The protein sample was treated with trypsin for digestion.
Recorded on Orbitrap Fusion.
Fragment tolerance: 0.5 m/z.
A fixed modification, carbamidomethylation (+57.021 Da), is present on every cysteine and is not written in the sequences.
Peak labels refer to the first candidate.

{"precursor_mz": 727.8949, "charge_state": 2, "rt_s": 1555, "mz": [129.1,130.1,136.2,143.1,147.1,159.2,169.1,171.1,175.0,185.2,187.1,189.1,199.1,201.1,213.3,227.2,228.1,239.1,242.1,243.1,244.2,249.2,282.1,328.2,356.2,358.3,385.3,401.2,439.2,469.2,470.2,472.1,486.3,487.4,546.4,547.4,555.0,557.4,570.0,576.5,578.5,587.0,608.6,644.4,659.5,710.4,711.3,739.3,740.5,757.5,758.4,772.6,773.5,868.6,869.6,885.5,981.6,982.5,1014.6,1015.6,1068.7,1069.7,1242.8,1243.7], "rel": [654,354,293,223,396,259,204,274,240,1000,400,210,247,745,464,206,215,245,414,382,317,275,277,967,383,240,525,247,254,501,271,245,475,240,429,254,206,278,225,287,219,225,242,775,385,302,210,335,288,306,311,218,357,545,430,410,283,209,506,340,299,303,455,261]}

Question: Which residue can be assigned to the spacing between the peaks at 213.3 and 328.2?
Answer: Observed 114.9, residue mass 115.0, matched to aspartate (D).

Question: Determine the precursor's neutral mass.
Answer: (m/z − 1.00728) × 2 = 1453.775 Da.

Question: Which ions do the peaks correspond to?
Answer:
  147.1 y1
  385.3 y3
  486.3 y4
  557.4 y5
  644.4 y6
  757.5 y7
  885.5 y8
  1014.6 y9
  1242.8 y11
  213.3 b2
  328.2 b3
  129.1 y1-H2O
  185.2 a2
  1015.6 y9 isotope
  1243.7 y11 isotope

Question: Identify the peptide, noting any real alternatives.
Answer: LVDIEQISATHTK
Match probability: 0.99
Competing matches: n/a